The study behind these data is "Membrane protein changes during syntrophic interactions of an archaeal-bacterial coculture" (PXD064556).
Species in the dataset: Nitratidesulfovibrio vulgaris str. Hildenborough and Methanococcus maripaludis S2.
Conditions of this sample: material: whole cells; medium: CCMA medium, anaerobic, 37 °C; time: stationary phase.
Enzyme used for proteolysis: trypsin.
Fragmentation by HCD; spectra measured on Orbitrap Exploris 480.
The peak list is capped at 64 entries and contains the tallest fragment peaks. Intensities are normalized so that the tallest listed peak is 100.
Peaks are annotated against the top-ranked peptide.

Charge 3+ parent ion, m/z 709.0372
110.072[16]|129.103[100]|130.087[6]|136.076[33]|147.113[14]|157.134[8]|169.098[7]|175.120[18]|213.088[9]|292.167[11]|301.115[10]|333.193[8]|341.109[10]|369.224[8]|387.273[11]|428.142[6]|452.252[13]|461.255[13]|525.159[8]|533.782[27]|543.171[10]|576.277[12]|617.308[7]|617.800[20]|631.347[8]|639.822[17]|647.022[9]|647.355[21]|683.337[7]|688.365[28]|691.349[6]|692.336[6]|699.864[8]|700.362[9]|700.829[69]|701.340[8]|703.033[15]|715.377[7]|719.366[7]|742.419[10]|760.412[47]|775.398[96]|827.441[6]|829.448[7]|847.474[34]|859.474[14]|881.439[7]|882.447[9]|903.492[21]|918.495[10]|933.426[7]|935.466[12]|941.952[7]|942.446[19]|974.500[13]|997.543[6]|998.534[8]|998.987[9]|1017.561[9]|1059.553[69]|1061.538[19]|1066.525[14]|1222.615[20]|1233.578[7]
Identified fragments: imm(Y) (136.076) | y(1)+ (175.120) | int PD (213.088) | int YK (292.167) | y(3)+ (387.273) | y(8)++ (452.252) | y(9)++ (533.782) | y(5)+ (631.347) | y(11)++ (639.822) | b(5)+ (647.355) | y(12)++ (683.337) | y(6)+ (688.365) | precursor-H2O+++ (703.033) | y(7)+ (775.398) | b(7)+ (847.474) | y(8)+ (903.492) | b(9)+ (1059.553) | b(10)+ (1222.615)
Peptide matches:
1. YRVEVLSPDYKSGEDVLR - secure, 99%
Formula: C94H149N25O31
Error: +2.2 ppm
Backbone bonds with an ion: 10 of 17
Residues whose order the peaks leave open: Y1-V5, P8-D9, E14-D15, V16-L17